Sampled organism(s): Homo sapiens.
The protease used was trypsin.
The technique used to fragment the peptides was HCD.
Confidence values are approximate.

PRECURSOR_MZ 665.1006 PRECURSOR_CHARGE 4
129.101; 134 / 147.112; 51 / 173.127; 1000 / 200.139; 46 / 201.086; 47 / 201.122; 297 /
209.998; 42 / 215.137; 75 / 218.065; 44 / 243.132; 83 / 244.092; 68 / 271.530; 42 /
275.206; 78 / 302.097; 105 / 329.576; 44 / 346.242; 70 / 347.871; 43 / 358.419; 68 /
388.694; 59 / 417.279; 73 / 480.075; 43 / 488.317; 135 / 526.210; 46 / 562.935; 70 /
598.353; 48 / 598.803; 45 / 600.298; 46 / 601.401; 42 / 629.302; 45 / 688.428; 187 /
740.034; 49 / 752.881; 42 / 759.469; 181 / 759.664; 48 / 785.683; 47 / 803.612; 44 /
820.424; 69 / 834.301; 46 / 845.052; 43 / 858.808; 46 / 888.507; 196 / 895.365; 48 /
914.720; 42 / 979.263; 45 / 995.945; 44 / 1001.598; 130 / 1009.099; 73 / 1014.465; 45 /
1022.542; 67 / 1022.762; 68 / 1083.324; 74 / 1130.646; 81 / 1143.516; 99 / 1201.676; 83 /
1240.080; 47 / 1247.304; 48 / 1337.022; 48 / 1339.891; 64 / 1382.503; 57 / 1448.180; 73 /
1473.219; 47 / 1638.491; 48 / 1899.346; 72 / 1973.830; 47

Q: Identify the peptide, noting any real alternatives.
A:
- SLEGDLEDLKDQIAQ[Deamidated]LEASLAAAKK, 0.95

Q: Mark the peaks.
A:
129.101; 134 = y1-H2O / 147.112; 51 = y1 / 173.127; 1000 = a2 / 200.139; 46 = int. AK / 201.086; 47 = int. AQ[Deamidated] / 201.122; 297 = b2 /
209.998; 42 = ? / 215.137; 75 = int. LE-CO / 218.065; 44 = ? / 243.132; 83 = int. LE / 244.092; 68 = int. DQ / 271.530; 42 = ? /
275.206; 78 = y2 / 302.097; 105 = int. EGD / 329.576; 44 = ? / 346.242; 70 = y3 / 347.871; 43 = ? / 358.419; 68 = ? /
388.694; 59 = ? / 417.279; 73 = y4 / 480.075; 43 = ? / 488.317; 135 = y5 / 526.210; 46 = ? / 562.935; 70 = ? /
598.353; 48 = ? / 598.803; 45 = ? / 600.298; 46 = ? / 601.401; 42 = y6 / 629.302; 45 = ? / 688.428; 187 = y7 /
740.034; 49 = ? / 752.881; 42 = ? / 759.469; 181 = y8 / 759.664; 48 = ? / 785.683; 47 = ? / 803.612; 44 = ? /
820.424; 69 = ? / 834.301; 46 = ? / 845.052; 43 = ? / 858.808; 46 = ? / 888.507; 196 = y9 / 895.365; 48 = ? /
914.720; 42 = ? / 979.263; 45 = ? / 995.945; 44 = ? / 1001.598; 130 = y10 / 1009.099; 73 = ? / 1014.465; 45 = ? /
1022.542; 67 = ? / 1022.762; 68 = ? / 1083.324; 74 = ? / 1130.646; 81 = y11 / 1143.516; 99 = ? / 1201.676; 83 = y12 /
1240.080; 47 = ? / 1247.304; 48 = ? / 1337.022; 48 = ? / 1339.891; 64 = ? / 1382.503; 57 = ? / 1448.180; 73 = ? /
1473.219; 47 = ? / 1638.491; 48 = ? / 1899.346; 72 = ? / 1973.830; 47 = ?